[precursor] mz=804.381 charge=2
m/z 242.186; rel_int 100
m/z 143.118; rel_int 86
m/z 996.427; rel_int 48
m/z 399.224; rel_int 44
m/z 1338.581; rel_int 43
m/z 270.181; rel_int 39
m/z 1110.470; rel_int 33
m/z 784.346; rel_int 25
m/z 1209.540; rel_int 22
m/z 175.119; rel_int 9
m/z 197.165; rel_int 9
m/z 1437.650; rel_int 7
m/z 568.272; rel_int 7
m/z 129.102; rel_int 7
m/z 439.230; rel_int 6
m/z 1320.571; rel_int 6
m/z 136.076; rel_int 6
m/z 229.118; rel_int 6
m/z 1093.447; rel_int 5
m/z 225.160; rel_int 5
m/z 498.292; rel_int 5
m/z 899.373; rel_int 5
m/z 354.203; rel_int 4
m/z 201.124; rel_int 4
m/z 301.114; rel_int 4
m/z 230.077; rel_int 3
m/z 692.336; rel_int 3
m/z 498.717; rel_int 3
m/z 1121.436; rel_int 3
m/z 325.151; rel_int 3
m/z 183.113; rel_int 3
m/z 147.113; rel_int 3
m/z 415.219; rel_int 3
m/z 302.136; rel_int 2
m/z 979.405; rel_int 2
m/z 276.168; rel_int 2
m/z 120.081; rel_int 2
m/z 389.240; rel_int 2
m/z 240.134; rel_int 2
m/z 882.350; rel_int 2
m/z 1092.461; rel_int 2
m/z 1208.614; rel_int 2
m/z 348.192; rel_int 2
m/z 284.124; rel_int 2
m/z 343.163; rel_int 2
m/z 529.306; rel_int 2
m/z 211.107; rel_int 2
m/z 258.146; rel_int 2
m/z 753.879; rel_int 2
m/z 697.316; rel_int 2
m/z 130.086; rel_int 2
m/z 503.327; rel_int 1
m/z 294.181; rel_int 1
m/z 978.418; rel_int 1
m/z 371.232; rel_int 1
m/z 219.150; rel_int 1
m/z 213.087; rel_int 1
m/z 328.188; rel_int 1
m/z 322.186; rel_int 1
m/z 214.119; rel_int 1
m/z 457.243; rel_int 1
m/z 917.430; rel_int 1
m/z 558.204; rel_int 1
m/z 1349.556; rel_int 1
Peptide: (cam)-LVEVNPDSEEYTR
P(correct): 85%
Mods: carbamidomethylation on the N-terminus; Elemental formula: C68H106N18O27; Monoisotopic mass: 1606.7475 Da; Explained intensity: 88%; Cleavages seen: 12 of 12; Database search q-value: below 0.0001; Protein's organism: Phaeodactylum tricornutum; Precursor neutral mass: 1606.747 Da
Explained peaks:
175.12  y_1
276.17  y_2
439.23  y_3
568.27  y_4
697.32  y_5
784.35  y_6
899.37  y_7
996.43  y_8
498.72  y_8++
1110.47  y_9
1209.54  y_10
1338.58  y_11
1437.65  y_12
270.18  b_2
399.22  b_3
498.29  b_4
882.35  y_7-NH3
978.42  y_8-H2O
979.41  y_8-NH3
1092.46  y_9-H2O
1093.45  y_9-NH3
1320.57  y_11-H2O
143.12  a_1
242.19  a_2
371.23  a_3
201.12  int(VE-CO)
211.11  int(VE-H2O)
213.09  int(PD)
214.12  int(VN)
229.12  int(VE)
325.15  int(EVN-H2O)
328.19  int(VEV)
343.16  int(EVN)
558.20  int(PDSEE)
136.08  Imm-Y

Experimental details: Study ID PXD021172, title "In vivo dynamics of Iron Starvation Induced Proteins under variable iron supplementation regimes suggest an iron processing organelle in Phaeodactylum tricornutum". The sample was prepared from Phaeodactylum tricornutum. Sample details: material: cells. Proteolytic enzyme: trypsin. What were the spectra measured on? Q Exactive Plus.